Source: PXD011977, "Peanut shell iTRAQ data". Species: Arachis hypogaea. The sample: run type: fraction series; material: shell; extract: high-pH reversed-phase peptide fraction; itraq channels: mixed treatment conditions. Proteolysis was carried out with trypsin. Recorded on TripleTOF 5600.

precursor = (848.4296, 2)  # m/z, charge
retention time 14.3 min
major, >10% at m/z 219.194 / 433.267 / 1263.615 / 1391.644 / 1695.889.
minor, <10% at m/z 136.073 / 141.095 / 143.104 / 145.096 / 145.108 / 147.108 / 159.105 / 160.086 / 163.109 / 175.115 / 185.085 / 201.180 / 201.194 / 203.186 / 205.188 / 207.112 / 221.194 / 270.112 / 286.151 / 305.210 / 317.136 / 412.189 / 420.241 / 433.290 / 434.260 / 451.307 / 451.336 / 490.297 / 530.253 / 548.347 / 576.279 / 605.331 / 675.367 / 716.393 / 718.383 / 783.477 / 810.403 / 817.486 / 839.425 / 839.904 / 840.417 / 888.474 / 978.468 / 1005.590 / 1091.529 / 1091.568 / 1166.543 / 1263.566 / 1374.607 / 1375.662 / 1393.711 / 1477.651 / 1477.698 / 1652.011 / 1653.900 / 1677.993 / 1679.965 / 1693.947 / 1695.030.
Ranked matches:
1) [+304.2054]-QGDIEMGMQVQR (probable)
Modified residues: an iTRAQ 8-plex tag on the N-terminus
Order not fixed by the main ion series: I4-M6, G7-M8, Q9-R12
Interpreted peaks: 286.15: y2-NH3, 305.21: cleaved tag, 433.27: b1, 490.30: b2, 605.33: b3, 839.43: parent-H2O++, 839.90: parent-NH3++, 978.47: b6, 1091.53: y9, 1166.54: b8, 1263.57: y11, 1375.66: b10-H2O